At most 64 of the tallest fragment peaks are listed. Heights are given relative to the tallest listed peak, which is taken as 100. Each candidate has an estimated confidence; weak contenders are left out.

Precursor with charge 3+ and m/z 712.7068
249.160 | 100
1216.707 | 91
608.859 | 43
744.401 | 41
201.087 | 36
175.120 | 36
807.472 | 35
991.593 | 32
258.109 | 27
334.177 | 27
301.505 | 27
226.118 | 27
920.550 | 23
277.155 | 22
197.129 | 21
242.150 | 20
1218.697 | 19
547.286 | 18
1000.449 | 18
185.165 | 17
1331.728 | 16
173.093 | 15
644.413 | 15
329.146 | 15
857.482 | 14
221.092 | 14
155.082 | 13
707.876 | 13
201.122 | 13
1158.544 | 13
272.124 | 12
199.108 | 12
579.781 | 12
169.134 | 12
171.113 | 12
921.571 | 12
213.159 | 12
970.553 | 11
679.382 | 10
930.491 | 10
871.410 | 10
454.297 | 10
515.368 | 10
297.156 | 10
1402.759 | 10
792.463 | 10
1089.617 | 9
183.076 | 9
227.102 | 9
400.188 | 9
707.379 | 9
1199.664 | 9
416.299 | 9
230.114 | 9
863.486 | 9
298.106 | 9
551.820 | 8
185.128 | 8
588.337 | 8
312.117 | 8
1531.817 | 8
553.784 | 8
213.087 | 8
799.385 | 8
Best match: LYGAEAEADPQALYEVLRK - almost certain, 99%
Theoretical neutral mass: 2135.0899 Da; Precursor error: +4.1 ppm; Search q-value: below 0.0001; From protein: Putative cytochrome P450 (cyp0618, Q70AS6); Organism: Streptomyces peucetius; Residues whose order the peaks leave open: L1-Y2, A4-A6, P10-Q11, L17-K19
Fragment annotation: y3 at 416.299; y4 at 515.368; y5 at 644.413; y6 at 807.472; y7 at 920.550; y8 at 991.593; y10 at 1216.707; y10^2 at 608.859; y11 at 1331.728; y12 at 1402.759; y13 at 1531.817; y17^2 at 930.491; b2 at 277.155; b3 at 334.177; y9-NH3^2 at 551.820; a2 at 249.160; int(AE-CO) at 173.093; int(AE-H2O) at 183.076; int(AL) at 185.128; int(VL-CO) at 185.165; int(AE) at 201.087; int(DP) at 213.087; int(VL) at 213.159; int(YG) at 221.092; int(PQ) at 226.118; int(GAE) at 258.109; int(AEA) at 272.124; int(PQA) at 297.156; int(GAEA) at 329.146

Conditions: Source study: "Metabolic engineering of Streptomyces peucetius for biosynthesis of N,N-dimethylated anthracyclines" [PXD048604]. Sample source (organism): Streptomyces peucetius subsp. caesius. Digestion protease: trypsin. Fragment spectra were generated by HCD and measured on Q Exactive HF.